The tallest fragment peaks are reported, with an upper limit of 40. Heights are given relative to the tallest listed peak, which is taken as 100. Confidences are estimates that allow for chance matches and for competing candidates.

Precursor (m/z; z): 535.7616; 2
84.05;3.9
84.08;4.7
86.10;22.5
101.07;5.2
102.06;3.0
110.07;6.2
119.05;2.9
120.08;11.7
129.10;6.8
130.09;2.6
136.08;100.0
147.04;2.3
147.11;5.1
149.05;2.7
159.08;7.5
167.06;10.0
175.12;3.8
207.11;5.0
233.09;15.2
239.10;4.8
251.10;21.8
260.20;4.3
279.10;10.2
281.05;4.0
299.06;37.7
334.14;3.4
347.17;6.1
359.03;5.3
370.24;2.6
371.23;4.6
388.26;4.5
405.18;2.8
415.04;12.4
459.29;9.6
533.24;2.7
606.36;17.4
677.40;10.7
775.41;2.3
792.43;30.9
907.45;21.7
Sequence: YDN(+0.98)AFAQLK, very strong
Calculated mass: 1069.5080 Da
Explained intensity: 72%
Backbone bonds with an ion: 8 of 8
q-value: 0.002
Annotated peaks: 84.05 (Imm-Q-NH3), 84.08 (Imm-K-NH3), 86.10 (Imm-L/I), 101.07 (Imm-Q), 120.08 (Imm-F), 129.10 (y1-H2O), 130.09 (y1-NH3), 136.08 (Imm-Y), 147.11 (y1), 251.10 (a2), 260.20 (y2), 279.10 (b2), 334.14 (int. N(+0.98)AF), 347.17 (int. FAQ), 370.24 (y3-H2O), 371.23 (y3-NH3), 388.26 (y3), 405.18 (int. N(+0.98)AFA), 459.29 (y4), 606.36 (y5), 677.40 (y6), 775.41 (y7-NH3), 792.43 (y7), 907.45 (y8)

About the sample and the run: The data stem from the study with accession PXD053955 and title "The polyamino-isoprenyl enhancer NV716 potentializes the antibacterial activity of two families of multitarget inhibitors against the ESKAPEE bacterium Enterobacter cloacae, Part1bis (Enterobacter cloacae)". The sample derives from Enterobacter cloacae. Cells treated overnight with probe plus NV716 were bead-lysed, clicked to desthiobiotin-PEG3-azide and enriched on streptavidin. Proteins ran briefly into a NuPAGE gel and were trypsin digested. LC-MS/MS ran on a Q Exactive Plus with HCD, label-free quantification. Recorded for this sample: strain: ATCC 23355; material: cell lysate; extract: streptavidin enrichment of click-labelled proteins. Protease: trypsin. The peptides were measured on Q Exactive Plus. Fragment peaks have been charge-reduced to 1+ wherever their charge could be determined.